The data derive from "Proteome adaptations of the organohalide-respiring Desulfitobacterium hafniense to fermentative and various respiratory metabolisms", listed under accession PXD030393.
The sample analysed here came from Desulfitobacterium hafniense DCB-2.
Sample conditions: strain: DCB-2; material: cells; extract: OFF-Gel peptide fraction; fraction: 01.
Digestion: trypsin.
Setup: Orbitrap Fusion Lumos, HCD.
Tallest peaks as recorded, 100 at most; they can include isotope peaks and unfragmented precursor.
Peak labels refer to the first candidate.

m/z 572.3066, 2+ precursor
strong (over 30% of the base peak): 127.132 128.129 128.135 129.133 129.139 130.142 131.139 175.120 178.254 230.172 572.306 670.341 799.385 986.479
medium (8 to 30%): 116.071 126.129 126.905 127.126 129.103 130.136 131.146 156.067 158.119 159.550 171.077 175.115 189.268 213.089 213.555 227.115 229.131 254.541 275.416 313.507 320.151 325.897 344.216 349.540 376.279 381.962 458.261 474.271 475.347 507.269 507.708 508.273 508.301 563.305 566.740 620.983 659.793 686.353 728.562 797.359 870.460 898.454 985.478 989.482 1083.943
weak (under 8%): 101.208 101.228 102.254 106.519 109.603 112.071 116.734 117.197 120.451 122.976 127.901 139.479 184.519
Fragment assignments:
  572.306 p++
  175.120 y(1)
  128.129 reporter ion
  799.385 b(5)
  129.139 reporter ion
  129.133 reporter ion
  128.135 reporter ion
  130.142 reporter ion
  131.139 reporter ion
  127.132 reporter ion
  670.341 b(4)
  230.172 intact tag
  458.261 b(2)
  127.126 reporter ion
  130.136 reporter ion
  474.271 y(4)
  131.146 reporter ion
  686.353 y(6)
  344.216 b(1)
  898.454 b(6)
  126.129 reporter ion
  229.131 y(2)-NH3
  563.305 p-H2O++
  870.460 a(6)
Peptide call: [TMT6plex]-NNPDEVAR (confidence 0.99)
PTMs: a TMT 6/10/11-plex tag on the N-terminus
Chemical formula: C44[13C]4H79N14[15N]O17
Explained intensity: 53%
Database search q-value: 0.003
From protein: Flagellar M-ring protein (Dhaf_4150, B8FTR6)
Position in protein: 520-527
Protein's organism: Desulfitobacterium hafniense
Observed mass: 1142.599 Da
Specificity: one end was not made by the enzyme
Order not fixed by the main ion series: P3-D4